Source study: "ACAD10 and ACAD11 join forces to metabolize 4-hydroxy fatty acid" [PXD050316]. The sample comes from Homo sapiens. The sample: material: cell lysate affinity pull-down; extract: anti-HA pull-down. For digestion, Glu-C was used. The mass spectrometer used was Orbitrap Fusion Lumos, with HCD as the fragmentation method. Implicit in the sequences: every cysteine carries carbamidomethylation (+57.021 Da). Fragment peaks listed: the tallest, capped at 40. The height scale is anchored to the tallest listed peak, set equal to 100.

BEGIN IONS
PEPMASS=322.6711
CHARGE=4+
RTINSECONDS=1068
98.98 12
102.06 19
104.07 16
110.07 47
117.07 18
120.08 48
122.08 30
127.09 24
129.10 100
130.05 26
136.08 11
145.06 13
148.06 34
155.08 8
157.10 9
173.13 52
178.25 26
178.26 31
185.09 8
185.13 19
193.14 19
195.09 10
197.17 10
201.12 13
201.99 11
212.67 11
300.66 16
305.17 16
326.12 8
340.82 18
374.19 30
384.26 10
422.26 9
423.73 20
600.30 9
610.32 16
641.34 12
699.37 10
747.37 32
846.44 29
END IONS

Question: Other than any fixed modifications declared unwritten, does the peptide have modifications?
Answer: Modifications to report: none.

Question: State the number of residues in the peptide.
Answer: 11 residues in total.

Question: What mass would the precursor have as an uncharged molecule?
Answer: Neutral mass: 1286.655 Da; formula: (m/z − 1.00728) × 4.

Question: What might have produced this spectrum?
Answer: SGPSIVHRKCF - 99%

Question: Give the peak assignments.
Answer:
Imm-H	110.07
a2	117.07
Imm-F	120.08
b2	145.06
y2	326.12
y5++	374.19
internal HRK	422.26
y6++	423.73
y4	610.32
y5	747.37
y6	846.44

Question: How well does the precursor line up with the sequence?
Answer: Expected m/z 322.6711; deviation -0.1 ppm.

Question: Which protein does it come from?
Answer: Actin, cytoplasmic 2 (ACTG1, P63261), residues 365 to 375; number of other genes with the same peptide: 5.